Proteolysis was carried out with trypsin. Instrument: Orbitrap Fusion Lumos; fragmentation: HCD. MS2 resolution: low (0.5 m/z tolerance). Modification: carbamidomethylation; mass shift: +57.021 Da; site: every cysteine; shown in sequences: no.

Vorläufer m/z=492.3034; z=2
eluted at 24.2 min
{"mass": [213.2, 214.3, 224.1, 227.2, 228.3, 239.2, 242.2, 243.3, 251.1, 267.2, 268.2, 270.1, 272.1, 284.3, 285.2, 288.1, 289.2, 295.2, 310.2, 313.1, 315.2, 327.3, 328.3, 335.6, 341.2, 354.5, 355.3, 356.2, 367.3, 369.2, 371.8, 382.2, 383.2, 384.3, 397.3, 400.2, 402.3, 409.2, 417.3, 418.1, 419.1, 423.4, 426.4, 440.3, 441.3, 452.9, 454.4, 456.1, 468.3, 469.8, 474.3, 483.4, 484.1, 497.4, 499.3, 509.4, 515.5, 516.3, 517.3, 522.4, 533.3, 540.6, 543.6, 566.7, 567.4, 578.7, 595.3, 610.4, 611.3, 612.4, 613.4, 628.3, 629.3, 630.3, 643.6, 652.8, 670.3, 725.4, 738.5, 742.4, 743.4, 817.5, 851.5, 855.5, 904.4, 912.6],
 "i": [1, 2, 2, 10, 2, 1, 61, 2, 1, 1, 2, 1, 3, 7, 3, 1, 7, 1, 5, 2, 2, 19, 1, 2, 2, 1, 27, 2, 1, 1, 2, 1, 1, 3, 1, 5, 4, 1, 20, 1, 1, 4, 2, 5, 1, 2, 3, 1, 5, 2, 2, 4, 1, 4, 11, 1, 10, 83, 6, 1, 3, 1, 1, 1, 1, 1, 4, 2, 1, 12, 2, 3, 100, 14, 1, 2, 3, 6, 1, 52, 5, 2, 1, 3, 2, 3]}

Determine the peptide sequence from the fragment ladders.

The precursor m/z of 492.3034 at charge 2+ translates to a neutral mass of 982.592 Da.

y ladder from the C-terminus, baseline water + proton = 19.018:
y2 289.2: +270.2 = maybe N + R; order not shown
y3 417.3: +128.1 = K/Q
y4 516.3: +99.0 = V
y5 629.3: +113.0 = L/I
y6 742.4: +113.1 = L/I
y7 855.5: +113.1 = L/I
y8 912.6: +57.1 = G
Last y ion to whole peptide (MH+): 71.0 = A

The b ladder begins at 1.007 (a proton) and is read from the N-terminus:
b 242.2: +241.2 = maybe K/Q + L/I; order not shown
b 355.3: +113.1 = L/I
b 468.3: +113.0 = L/I

Sequence with mass gaps: AGLLLV(K/Q)<270.2>. Each L may be isoleucine.

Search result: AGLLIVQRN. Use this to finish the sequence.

270.2 Da is RN, whose residues add up to 270.144.
Peptide mass: 982.592 Da (calculated).

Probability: 99%
Fragment ions: b3 (242.2) | y2-NH3 (272.1) | y2 (289.2) | a4 (327.3) | b4 (355.3) | b4 13C (356.2) | y6(2+) (371.8) | y3-NH3 (400.2) | y3 (417.3) | a5 (440.3) | b5 (468.3) | precursor-H2O(2+) (483.4) | y4-NH3 (499.3) | y4 (516.3) | y4 13C (517.3) | y5-NH3 (612.4) | y5-NH3 13C (613.4) | y5 (629.3) | y5 13C (630.3) | y6-NH3 (725.4) | y6 (742.4) | y6 13C (743.4) | y7 (855.5) | y8 (912.6)